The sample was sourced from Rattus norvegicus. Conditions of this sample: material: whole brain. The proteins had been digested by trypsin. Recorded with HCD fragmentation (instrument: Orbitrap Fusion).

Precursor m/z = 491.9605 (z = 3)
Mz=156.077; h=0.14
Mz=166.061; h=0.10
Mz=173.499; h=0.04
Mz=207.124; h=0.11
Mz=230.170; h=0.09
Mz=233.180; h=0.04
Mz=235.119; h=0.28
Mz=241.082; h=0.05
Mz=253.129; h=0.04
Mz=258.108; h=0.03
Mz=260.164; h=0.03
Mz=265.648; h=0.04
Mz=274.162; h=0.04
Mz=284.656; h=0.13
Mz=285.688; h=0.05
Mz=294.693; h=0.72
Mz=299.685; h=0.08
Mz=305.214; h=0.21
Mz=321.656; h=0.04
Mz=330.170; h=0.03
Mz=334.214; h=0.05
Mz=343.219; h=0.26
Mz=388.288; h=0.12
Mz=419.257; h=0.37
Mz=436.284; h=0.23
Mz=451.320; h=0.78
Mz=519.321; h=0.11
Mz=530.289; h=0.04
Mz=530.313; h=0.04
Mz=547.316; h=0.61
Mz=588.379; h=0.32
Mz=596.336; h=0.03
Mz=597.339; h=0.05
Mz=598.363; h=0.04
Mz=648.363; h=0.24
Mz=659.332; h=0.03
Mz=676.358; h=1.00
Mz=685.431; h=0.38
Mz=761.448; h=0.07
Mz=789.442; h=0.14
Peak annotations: 451.320: y1 | 588.379: y2 | 294.693: y2++ | 685.431: y3 | 343.219: y3++ | 419.257: b1 | 547.316: b2 | 676.358: b3 | 789.442: b4 | 530.289: b2-NH3 | 659.332: b3-NH3 | 519.321: a2 | 648.363: a3 | 761.448: a4 | 207.124: PH-CO internal | 235.119: PH internal | 258.108: QE internal | 305.214: intact tag
Putative peptide: [TMTpro]-NQEIPHK[TMTpro]
Conf.: near certain, 99%
PTMs: a TMTpro tag on the N-terminus and a TMTpro tag on K7
Elemental formula: C53[13C]14H110N14[15N]4O18
Mass error: +0.0 ppm
Backbone bonds with an ion: 6 of 6
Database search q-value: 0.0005
Residues the ladder does not order: none